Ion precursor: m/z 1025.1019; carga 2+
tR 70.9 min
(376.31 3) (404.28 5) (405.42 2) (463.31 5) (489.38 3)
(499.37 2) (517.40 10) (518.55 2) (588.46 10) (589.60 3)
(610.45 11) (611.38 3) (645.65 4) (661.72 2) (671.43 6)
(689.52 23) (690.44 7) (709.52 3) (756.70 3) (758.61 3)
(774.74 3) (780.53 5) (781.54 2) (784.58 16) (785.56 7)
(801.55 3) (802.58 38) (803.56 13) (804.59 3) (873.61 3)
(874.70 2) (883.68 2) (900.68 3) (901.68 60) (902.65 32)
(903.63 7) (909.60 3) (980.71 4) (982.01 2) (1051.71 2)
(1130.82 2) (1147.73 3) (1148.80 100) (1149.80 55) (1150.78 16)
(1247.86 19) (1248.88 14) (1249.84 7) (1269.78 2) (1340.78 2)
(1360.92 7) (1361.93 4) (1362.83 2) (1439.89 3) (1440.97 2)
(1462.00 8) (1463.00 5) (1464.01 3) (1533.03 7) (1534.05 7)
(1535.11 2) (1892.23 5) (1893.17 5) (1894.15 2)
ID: [TMT6plex]-SSIATLVPAAEAVFSK[TMT6plex]
Confidence: 0.99
PTMs: a TMT 6/10/11-plex tag on the N-terminus and a TMT 6/10/11-plex tag on K16 | Theoretical neutral mass: 2048.1923 Da | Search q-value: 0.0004 | Protein match: Uncharacterized protein (PCAL00307_LOCUS6637, A0A7S4E5T7) | Protein positions: 264-279 | Order not fixed by the main ion series: S1-S2, P8-A10, S15-K16
Identified fragments: y2+ (463.31), y3+ (610.45), y4+ (709.52), y5+ (780.53), y6+ (909.60), y9+ (1148.80), y10+ (1247.86), y11+ (1360.92), y12+ (1462.00), y13+ (1533.03), b2+ (404.28), b3+ (517.40), b4+ (588.46), b5+ (689.52), b6+ (802.58), b7+ (901.68), b11+ (1269.78), b12+ (1340.78), b13+ (1439.89), y9-H2O+ (1130.82), b3-H2O+ (499.37), b5-H2O+ (671.43), b6-H2O+ (784.58), b7-H2O+ (883.68), a3+ (489.38), a6+ (774.74), a7+ (873.61), b2+ iso1 (405.42), b3+ iso1 (518.55), b4+ iso1 (589.60), y3+ iso1 (611.38), b5+ iso1 (690.44), y5+ iso1 (781.54), b6+ iso1 (803.56), b7+ iso1 (902.65), y9+ iso1 (1149.80), y10+ iso1 (1248.88), y11+ iso1 (1361.93), b13+ iso1 (1440.97), y12+ iso1 (1463.00), y13+ iso1 (1534.05)

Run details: Origin (species): Pelagomonas calceolata. The proteins underwent trypsin digestion. Fragment spectra were generated by CID and measured on LTQ Orbitrap Velos. Fragment tolerance: 0.5 m/z.